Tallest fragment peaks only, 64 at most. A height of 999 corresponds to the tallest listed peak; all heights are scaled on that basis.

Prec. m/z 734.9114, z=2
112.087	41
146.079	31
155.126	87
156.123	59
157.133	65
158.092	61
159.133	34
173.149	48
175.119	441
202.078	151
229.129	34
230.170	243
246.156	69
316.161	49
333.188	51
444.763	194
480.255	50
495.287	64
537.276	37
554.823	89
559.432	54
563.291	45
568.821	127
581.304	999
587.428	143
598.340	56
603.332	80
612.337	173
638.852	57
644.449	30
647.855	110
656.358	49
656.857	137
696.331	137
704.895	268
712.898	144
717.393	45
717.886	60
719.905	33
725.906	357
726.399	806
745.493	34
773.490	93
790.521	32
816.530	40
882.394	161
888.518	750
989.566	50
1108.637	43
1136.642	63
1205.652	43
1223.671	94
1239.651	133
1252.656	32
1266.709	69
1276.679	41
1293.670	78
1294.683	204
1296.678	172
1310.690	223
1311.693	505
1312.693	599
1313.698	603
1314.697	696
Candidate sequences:
1) [TMT6plex]-K[TMT6plex]GEDTFSAR: 99%
PTMs: a TMT 6/10/11-plex tag on the N-terminus and a TMT 6/10/11-plex tag on K1 | Molecular formula: C58[13C]8H107N15[15N]2O20 | Calculated mass: 1467.8087 Da | Precursor error: -0.3 ppm | Matched intensity: 54% | Bonds covered: 8 of 8
Peak identities:
112.087	41 (Imm-R-NH3)
146.079	31 (unassigned)
155.126	87 (unassigned)
156.123	59 (unassigned)
157.133	65 (unassigned)
158.092	61 (y1-NH3)
159.133	34 (unassigned)
173.149	48 (unassigned)
175.119	441 (y1)
202.078	151 (unassigned)
229.129	34 (y2-NH3)
230.170	243 (intact tag)
246.156	69 (y2)
316.161	49 (y3-NH3)
333.188	51 (y3)
444.763	194 (b4 2+)
480.255	50 (y4)
495.287	64 (b5 2+)
537.276	37 (unassigned)
554.823	89 (unassigned)
559.432	54 (a1)
563.291	45 (y5-H2O)
568.821	127 (b6 2+)
581.304	999 (y5)
587.428	143 (b1)
598.340	56 (unassigned)
603.332	80 (b7-H2O 2+)
612.337	173 (b7 2+)
638.852	57 (b8-H2O 2+)
644.449	30 (b2)
647.855	110 (b8 2+)
656.358	49 (unassigned)
656.857	137 (unassigned)
696.331	137 (y6)
704.895	268 (unassigned)
712.898	144 (unassigned)
717.393	45 (unassigned)
717.886	60 (unassigned)
719.905	33 (unassigned)
725.906	357 (precursor-H2O 2+)
726.399	806 (precursor-NH3 2+)
745.493	34 (a3)
773.490	93 (b3)
790.521	32 (unassigned)
816.530	40 (unassigned)
882.394	161 (y8)
888.518	750 (b4)
989.566	50 (b5)
1108.637	43 (a6)
1136.642	63 (b6)
1205.652	43 (b7-H2O)
1223.671	94 (b7)
1239.651	133 (unassigned)
1252.656	32 (unassigned)
1266.709	69 (unassigned)
1276.679	41 (unassigned)
1293.670	78 (unassigned)
1294.683	204 (unassigned)
1296.678	172 (unassigned)
1310.690	223 (unassigned)
1311.693	505 (unassigned)
1312.693	599 (unassigned)
1313.698	603 (unassigned)
1314.697	696 (unassigned)

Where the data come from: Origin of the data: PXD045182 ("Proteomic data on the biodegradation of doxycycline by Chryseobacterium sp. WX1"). The biological material was derived from Chryseobacterium sp. P567. The sample: strain: WX1; material: cells; time: 24 h; medium: doxycycline degradation medium. Digestion enzyme: trypsin. Fragmentation by HCD; spectra measured on Orbitrap Exploris 480.